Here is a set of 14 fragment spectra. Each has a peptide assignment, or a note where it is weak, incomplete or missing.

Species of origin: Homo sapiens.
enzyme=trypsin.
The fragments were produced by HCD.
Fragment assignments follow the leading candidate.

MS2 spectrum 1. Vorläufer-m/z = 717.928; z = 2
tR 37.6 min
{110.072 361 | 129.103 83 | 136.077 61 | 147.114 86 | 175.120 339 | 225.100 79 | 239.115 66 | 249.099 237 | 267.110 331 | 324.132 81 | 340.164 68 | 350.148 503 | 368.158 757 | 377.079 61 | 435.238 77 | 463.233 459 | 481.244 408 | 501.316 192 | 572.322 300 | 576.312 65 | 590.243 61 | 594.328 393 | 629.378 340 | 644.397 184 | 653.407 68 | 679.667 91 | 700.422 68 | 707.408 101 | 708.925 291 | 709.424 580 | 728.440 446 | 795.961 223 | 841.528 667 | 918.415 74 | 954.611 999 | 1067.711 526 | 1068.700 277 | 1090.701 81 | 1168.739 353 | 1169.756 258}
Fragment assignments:
| m/z | ion |
|---|---|
| 110.072 | imm(H) |
| 175.120 | y1 |
| 239.115 | a2 |
| 249.099 | b2-H2O |
| 267.110 | b2 |
| 340.164 | a3 |
| 350.148 | b3-H2O |
| 368.158 | b3 |
| 463.233 | b4-H2O |
| 481.244 | b4 |
| 501.316 | y4 |
| 576.312 | b5-H2O |
| 594.328 | b5 |
| 629.378 | y5 |
| 644.397 | y11-H2O^2+ |
| 653.407 | y11^2+ |
| 707.408 | b6 |
| 708.925 | precursor-H2O^2+ |
| 709.424 | precursor-NH3^2+ |
| 728.440 | y6 |
| 841.528 | y7 |
| 954.611 | y8 |
| 1067.711 | y9 |
| 1168.739 | y10 |
Top hit: [+42.0106]-SHTILLVQPTKR
Posterior probability: 0.99
Mods: acetylation on the N-terminus | Chemical formula: C64H111N19O18 | Bonds covered: 9 of 11 | Species: Homo sapiens

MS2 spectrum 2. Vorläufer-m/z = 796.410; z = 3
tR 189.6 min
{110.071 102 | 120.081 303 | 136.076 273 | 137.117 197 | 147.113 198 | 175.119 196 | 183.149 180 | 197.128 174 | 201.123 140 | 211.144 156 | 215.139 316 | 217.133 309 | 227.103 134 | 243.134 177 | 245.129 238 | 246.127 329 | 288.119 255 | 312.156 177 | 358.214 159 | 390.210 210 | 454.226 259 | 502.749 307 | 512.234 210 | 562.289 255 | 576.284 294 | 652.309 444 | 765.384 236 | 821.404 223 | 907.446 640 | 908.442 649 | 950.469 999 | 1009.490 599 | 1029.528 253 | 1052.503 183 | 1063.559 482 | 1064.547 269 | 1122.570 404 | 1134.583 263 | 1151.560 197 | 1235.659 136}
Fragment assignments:
| m/z | ion |
|---|---|
| 110.071 | imm(H) |
| 120.081 | imm(F) |
| 147.113 | y1 |
| 197.128 | internal LT-H2O |
| 215.139 | internal LT |
| 217.133 | internal PF-CO |
| 245.129 | internal PF |
| 246.127 | a2 |
| 358.214 | internal PFI |
| 454.226 | b8^2+ |
| 502.749 | b9^2+ |
| 576.284 | b10^2+ |
| 821.404 | y7 |
| 907.446 | b8 |
| 908.442 | y8 |
| 1009.490 | y9 |
| 1122.570 | y10 |
| 1151.560 | b10 |
| 1235.659 | y11 |
Top hit: C[+57.0215]IAVHPTQPFILTSSDDMLIK isolated at M+1
Posterior probability: 0.90
Mods: carbamidomethylation on C1 | Chemical formula: C106H172N26O32S2 | Bonds covered: 8 of 20 | Species: Homo sapiens

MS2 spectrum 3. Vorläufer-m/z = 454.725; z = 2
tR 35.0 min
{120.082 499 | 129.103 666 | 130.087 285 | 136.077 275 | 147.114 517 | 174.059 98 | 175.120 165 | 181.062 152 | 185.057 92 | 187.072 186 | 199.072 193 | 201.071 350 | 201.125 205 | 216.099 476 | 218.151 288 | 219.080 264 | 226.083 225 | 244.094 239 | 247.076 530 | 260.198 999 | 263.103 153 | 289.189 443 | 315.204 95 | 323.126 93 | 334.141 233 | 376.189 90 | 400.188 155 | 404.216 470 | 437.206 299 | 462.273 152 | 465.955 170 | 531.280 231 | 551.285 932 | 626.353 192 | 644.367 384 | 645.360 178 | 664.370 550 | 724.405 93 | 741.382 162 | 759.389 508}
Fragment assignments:
| m/z | ion |
|---|---|
| 120.082 | imm(F) |
| 129.103 | y1-H2O |
| 130.087 | y1-NH3 |
| 147.114 | y1 |
| 201.125 | y2-NH3 |
| 218.151 | y2 |
| 289.189 | y3 |
| 334.141 | internal FDA |
| 376.189 | internal LFD |
| 404.216 | y4 |
| 551.285 | y5 |
| 664.370 | y6 |
Top hit: N[+0.9840]ELFDAAK
Posterior probability: 0.75
Competing matches: NELFDAAK isolated at M+1 (0.25)
The 1 Da shift has two readings: isotope or deamidation.
Species: Homo sapiens

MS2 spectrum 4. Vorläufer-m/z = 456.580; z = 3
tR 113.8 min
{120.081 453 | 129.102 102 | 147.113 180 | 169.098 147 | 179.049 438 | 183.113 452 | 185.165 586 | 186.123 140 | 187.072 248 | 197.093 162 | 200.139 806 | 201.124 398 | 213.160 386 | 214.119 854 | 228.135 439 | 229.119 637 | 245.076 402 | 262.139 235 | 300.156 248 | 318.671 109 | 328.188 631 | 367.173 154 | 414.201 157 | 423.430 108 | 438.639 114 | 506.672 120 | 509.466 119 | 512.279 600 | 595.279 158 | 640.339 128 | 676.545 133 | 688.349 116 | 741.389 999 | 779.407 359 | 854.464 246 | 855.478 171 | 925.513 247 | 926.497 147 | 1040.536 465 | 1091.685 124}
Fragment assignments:
| m/z | ion |
|---|---|
| 129.102 | y1-H2O |
| 147.113 | y1 |
| 186.123 | a2 |
| 197.093 | b2-NH3 |
| 214.119 | b2 |
| 262.139 | y2 |
| 300.156 | internal LDA |
| 367.173 | internal TQH |
| 414.201 | internal NLDA |
| 512.279 | y4 |
| 640.339 | y5 |
| 741.389 | y6 |
| 854.464 | y7 |
| 925.513 | y8 |
| 1040.536 | y9 |
Top hit: VNLDALTQHLDK isolated at M+1
Posterior probability: 0.90
Mods: none | Chemical formula: C59H99N17O20 | Bonds covered: 9 of 11 | Species: Homo sapiens

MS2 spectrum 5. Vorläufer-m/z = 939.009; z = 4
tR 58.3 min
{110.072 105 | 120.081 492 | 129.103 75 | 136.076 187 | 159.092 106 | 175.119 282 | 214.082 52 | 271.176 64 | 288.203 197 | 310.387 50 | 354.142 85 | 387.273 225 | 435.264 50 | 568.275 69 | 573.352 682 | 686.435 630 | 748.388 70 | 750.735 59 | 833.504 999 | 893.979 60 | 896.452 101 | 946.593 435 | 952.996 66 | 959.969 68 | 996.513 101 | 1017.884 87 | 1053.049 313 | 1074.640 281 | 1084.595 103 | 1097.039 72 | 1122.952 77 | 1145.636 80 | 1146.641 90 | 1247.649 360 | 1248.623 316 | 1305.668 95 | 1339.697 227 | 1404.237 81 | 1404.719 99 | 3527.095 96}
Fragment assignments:
| m/z | ion |
|---|---|
| 120.081 | imm(F) |
| 136.076 | imm(Y) |
| 159.092 | imm(W) |
| 175.119 | y1 |
| 214.082 | b3-H2O |
| 271.176 | y2-NH3 |
| 288.203 | y2 |
| 387.273 | y3 |
| 573.352 | y4 |
| 686.435 | y5 |
| 833.504 | y6 |
| 946.593 | y7 |
| 1074.640 | y8 |
| 1339.697 | b25^2+ |
Top hit: SSGSALTVWGTGNPRRQFIYSLDLAQLFIWVLR isolated at M+1
Posterior probability: 0.90
Mods: none | Chemical formula: C174H267N47O46 | Bonds covered: 8 of 32 | Species: Homo sapiens

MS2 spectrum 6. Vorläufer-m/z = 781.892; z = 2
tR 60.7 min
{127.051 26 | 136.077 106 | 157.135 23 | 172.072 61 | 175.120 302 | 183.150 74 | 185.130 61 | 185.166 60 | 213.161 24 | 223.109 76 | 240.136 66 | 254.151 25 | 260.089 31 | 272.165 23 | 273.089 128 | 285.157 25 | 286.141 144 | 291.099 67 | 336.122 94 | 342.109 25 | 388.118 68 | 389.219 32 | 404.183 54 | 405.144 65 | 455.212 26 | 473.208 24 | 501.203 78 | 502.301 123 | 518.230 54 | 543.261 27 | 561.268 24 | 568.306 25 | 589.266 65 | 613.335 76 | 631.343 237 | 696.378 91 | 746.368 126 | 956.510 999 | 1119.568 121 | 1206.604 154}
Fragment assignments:
| m/z | ion |
|---|---|
| 136.077 | imm(Y) |
| 157.135 | internal LA-CO |
| 175.120 | y1 |
| 185.130 | internal LA |
| 185.166 | internal LV-CO |
| 213.161 | internal LV |
| 286.141 | b3 |
| 389.219 | y3 |
| 502.301 | y4 |
| 589.266 | b6-H2O |
| 613.335 | y5-H2O |
| 631.343 | y5 |
| 746.368 | y6 |
| 956.510 | y8 |
| 1119.568 | y9 |
| 1206.604 | y10 |
Top hit: GN[+0.9840]LASYPIDELVDR
Posterior probability: 0.99
Mods: deamidation on N2 | Chemical formula: C68H107N17O25 | Bonds covered: 9 of 13 | Species: Homo sapiens

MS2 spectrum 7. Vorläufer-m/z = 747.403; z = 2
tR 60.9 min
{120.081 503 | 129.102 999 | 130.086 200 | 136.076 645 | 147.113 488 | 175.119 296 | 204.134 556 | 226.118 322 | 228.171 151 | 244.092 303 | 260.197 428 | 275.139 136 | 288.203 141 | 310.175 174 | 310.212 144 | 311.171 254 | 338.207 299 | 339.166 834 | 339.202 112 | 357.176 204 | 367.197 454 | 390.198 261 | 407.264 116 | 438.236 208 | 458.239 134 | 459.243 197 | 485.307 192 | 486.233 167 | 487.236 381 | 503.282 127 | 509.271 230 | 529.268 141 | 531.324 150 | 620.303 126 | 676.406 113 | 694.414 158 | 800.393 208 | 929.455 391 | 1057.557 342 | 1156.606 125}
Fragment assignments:
| m/z | ion |
|---|---|
| 129.102 | y1-H2O |
| 130.086 | y1-NH3 |
| 136.076 | imm(Y) |
| 147.113 | y1 |
| 204.134 | y2 |
| 228.171 | internal VK |
| 310.212 | a3 |
| 338.207 | b3 |
| 367.197 | y3 |
| 438.236 | y4 |
| 509.271 | y5 |
| 529.268 | y9^2+ |
| 620.303 | y6-NH3 |
| 676.406 | b6-H2O |
| 694.414 | b6 |
| 800.393 | y7 |
| 1156.606 | y10 |
Top hit: [-17.0265]-QLIVKEYQAAYGK
Posterior probability: 0.99
Mods: cyclisation to pyroglutamate on the N-terminus | Chemical formula: C70H108N16O20 | Bonds covered: 8 of 12 | Species: Homo sapiens

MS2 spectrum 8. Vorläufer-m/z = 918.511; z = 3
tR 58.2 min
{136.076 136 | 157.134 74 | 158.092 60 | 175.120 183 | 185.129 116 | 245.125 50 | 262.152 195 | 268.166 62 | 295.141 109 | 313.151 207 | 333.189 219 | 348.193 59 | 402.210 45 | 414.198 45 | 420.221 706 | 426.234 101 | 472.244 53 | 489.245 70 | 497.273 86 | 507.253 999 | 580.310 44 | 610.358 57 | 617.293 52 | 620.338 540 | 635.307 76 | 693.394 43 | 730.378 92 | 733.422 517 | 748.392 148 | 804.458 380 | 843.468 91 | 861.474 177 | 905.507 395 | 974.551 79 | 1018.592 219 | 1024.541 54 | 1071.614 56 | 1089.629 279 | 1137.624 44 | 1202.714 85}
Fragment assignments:
| m/z | ion |
|---|---|
| 136.076 | imm(Y) |
| 157.134 | a2 |
| 158.092 | y1-NH3 |
| 175.120 | y1 |
| 185.129 | b2 |
| 245.125 | y2-NH3 |
| 262.152 | y2 |
| 295.141 | internal PSQ-H2O |
| 313.151 | internal PSQ |
| 333.189 | y3 |
| 348.193 | internal AYL |
| 402.210 | y4-H2O |
| 414.198 | internal TPSQ |
| 420.221 | y4 |
| 426.234 | internal PSQI |
| 489.245 | y5-H2O |
| 497.273 | internal PSQIA |
| 507.253 | y5 |
| 610.358 | internal PSQIAL |
| 620.338 | y6 |
| 730.378 | b7-H2O |
| 733.422 | y7 |
| 748.392 | b7 |
| 804.458 | y8 |
| 843.468 | b8-H2O |
| 861.474 | b8 |
| 905.507 | y9 |
| 974.551 | b9 |
| 1018.592 | y10 |
| 1071.614 | y11-H2O |
| 1089.629 | y11 |
| 1137.624 | b10 |
| 1202.714 | y12 |
Top hit: IALTDAYLLYTPSQIALTAILSSASR isolated at M+1
Posterior probability: 0.90
Mods: none | Chemical formula: C125H206N30O39 | Bonds covered: 17 of 25 | Species: Homo sapiens

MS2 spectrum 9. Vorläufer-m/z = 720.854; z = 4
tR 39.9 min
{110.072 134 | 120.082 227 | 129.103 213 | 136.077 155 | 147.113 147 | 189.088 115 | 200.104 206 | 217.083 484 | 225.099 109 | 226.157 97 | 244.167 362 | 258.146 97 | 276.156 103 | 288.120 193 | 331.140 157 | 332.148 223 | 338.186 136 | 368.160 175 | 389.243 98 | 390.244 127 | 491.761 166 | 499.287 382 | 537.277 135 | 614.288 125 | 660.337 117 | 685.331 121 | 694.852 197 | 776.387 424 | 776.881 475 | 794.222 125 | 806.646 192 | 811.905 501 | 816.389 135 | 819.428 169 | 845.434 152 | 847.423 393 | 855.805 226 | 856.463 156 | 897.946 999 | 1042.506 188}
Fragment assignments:
| m/z | ion |
|---|---|
| 110.072 | imm(H) |
| 129.103 | y1-H2O |
| 136.077 | imm(Y) |
| 147.113 | y1 |
| 189.088 | a2 |
| 217.083 | b2 |
| 226.157 | y2-H2O |
| 244.167 | y2 |
| 288.120 | b3 |
| 537.277 | y9^2+ |
| 694.852 | y12^2+ |
| 776.387 | y13^2+ |
| 776.881 | y13^2+ isotope |
| 811.905 | y14^2+ |
| 847.423 | y15^2+ |
| 897.946 | y16^2+ |
Top hit: SEAALDQEQITAAYSVEHNQLEAHPK isolated at M+1
Posterior probability: 0.85
Mods: none | Chemical formula: C123H191N35O45 | Bonds covered: 10 of 25 | Species: Homo sapiens

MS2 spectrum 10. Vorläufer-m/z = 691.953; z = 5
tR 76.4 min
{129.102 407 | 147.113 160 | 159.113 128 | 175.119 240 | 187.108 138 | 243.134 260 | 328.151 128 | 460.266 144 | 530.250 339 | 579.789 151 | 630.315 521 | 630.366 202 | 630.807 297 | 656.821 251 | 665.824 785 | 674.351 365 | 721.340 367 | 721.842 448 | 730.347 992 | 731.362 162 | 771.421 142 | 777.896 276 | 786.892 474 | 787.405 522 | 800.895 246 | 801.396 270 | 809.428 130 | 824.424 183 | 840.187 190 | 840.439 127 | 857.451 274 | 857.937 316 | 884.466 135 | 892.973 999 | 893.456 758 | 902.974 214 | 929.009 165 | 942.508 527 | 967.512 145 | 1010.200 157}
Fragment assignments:
| m/z | ion |
|---|---|
| 159.113 | a2 |
| 175.119 | y1 |
| 187.108 | b2 |
| 243.134 | internal EL |
| 460.266 | y3 |
| 530.250 | y8^2+ |
| 579.789 | y9^2+ |
| 630.315 | y10^2+ |
| 656.821 | y11-H2O^2+ |
| 665.824 | y11^2+ |
| 721.340 | y12-H2O^2+ |
| 721.842 | y12-NH3^2+ |
| 730.347 | y12^2+ |
| 777.896 | y13-H2O^2+ |
| 786.892 | y13^2+ |
| 800.895 | b14^2+ |
| 801.396 | b14^2+ isotope |
| 809.428 | y21^3+ |
| 857.451 | b15^2+ |
| 892.973 | b16^2+ |
Top hit: VSELEKQTDDLRGEIAVLEATVQNNQDERR
Posterior probability: 0.90
Mods: none | Chemical formula: C142H239N45O55 | Bonds covered: 13 of 29 | Species: Homo sapiens

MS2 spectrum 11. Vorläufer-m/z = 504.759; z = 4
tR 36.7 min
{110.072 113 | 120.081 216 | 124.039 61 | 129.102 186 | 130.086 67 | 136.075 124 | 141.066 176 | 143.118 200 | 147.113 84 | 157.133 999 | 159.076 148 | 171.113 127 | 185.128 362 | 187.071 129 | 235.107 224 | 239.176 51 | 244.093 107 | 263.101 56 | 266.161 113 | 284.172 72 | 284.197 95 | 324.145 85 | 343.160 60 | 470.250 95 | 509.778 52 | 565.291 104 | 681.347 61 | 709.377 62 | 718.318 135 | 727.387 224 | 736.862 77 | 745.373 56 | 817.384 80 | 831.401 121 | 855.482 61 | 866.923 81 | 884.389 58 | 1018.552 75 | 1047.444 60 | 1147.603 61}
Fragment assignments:
| m/z | ion |
|---|---|
| 110.072 | imm(H) |
| 129.102 | y1-H2O |
| 130.086 | y1-NH3 |
| 136.075 | imm(Y) |
| 141.066 | internal GT-H2O |
| 143.118 | internal VA-CO |
| 147.113 | y1 |
| 157.133 | a2 |
| 159.076 | internal GT |
| 171.113 | internal VA |
| 185.128 | b2 |
| 244.093 | internal DQ |
| 266.161 | y2-H2O |
| 284.172 | y2 |
| 284.197 | b3 |
| 324.145 | internal WH |
| 343.160 | internal QN[+0.9840]V |
| 470.250 | y3 |
| 509.778 | y8^2+ |
| 565.291 | y9-H2O^2+ |
| 681.347 | y11^2+ |
| 709.377 | y6-H2O |
| 727.387 | y6 |
| 736.862 | y12-NH3^2+ |
| 745.373 | y12^2+ |
| 831.401 | y14^2+ |
| 855.482 | y7 |
| 866.923 | b16^2+ |
| 1018.552 | y8 |
Top hit: AIVAGDQN[+0.9840]VEYKGTVWHK
Posterior probability: 0.95
Competing matches: AIVAGDQ[+0.9840]NVEYKGTVWHK (0.05)
Positional isomers that this scan does not fully resolve.
Mods: deamidation on N8 | Chemical formula: C91H138N24O28 | Bonds covered: 11 of 17 | Species: Homo sapiens

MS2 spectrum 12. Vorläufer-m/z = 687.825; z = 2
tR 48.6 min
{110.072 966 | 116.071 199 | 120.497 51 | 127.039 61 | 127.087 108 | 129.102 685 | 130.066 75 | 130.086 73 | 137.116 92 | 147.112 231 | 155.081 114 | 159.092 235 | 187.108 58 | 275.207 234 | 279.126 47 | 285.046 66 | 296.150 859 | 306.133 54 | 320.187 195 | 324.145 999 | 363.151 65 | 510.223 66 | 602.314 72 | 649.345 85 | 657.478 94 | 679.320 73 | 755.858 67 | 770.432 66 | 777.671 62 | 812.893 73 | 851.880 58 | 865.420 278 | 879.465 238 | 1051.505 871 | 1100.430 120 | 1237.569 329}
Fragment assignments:
| m/z | ion |
|---|---|
| 110.072 | imm(H) |
| 129.102 | y1-H2O |
| 130.086 | y1-NH3 |
| 147.112 | y1 |
| 159.092 | imm(W) |
| 275.207 | y2 |
| 296.150 | a2 |
| 306.133 | b2-H2O |
| 324.145 | b2 |
| 510.223 | b3 |
| 649.345 | y6 |
| 679.320 | precursor-NH3^2+ |
| 865.420 | y8 |
| 1051.505 | y9 |
| 1100.430 | b9 |
| 1237.569 | y10 |
Top hit: HWWTDSSAEKK
Posterior probability: 0.99
Mods: none | Chemical formula: C62H87N17O19 | Bonds covered: 6 of 10 | Species: Homo sapiens

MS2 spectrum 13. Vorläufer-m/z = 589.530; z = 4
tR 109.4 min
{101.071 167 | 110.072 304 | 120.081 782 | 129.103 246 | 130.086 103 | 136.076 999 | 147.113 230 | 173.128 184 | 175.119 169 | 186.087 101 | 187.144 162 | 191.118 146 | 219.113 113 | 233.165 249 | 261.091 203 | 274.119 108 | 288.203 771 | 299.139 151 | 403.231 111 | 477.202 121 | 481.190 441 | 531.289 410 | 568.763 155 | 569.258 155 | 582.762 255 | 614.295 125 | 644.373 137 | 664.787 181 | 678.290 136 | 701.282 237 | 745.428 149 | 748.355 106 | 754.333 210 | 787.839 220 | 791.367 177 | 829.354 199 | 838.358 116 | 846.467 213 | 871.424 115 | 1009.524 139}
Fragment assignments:
| m/z | ion |
|---|---|
| 101.071 | a1 |
| 110.072 | imm(H) |
| 136.076 | imm(Y) |
| 175.119 | y1 |
| 186.087 | b2 |
| 288.203 | y2 |
| 403.231 | y3 |
| 531.289 | y4 |
| 582.762 | b11-H2O^2+ |
| 644.373 | y5 |
| 664.787 | b12-NH3^2+ |
| 846.467 | y7 |
| 1009.524 | y8 |
Top hit: QGPGPSRDYSHYYTTIQDLR isolated at M+1
Posterior probability: 0.60
Competing matches: Q[+0.9840]GPGPSRDYSHYYTTIQDLR (0.25)
The 1 Da shift has two readings: isotope or deamidation.
Species: Homo sapiens

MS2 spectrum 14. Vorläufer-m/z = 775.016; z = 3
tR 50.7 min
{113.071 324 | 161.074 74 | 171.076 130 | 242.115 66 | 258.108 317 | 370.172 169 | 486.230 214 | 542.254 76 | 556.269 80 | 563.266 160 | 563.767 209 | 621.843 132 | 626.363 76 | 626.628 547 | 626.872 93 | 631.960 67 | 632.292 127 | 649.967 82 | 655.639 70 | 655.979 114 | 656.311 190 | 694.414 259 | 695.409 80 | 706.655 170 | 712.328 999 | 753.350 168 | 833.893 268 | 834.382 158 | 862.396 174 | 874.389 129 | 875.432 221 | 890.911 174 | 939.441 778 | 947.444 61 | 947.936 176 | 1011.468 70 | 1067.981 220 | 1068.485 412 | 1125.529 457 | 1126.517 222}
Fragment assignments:
| m/z | ion |
|---|---|
| 242.115 | internal PGS |
| 370.172 | internal PGSQ |
| 486.230 | y10^2+ |
| 542.254 | internal PGSDGK |
| 563.266 | y12^2+ |
| 563.767 | y12^2+ isotope |
| 833.893 | y18^2+ |
| 862.396 | y19^2+ |
| 874.389 | y9 |
| 890.911 | y20^2+ |
| 939.441 | y21^2+ |
| 1011.468 | y23^2+ |
| 1125.529 | y12 |
Top hit: GM[+15.9949]PGSPGGPGSDGKPGPPGSQGESGR
Posterior probability: 0.90
Mods: oxidation on M2 | Chemical formula: C93H147N31O37S | Bonds covered: 8 of 25 | Species: Homo sapiens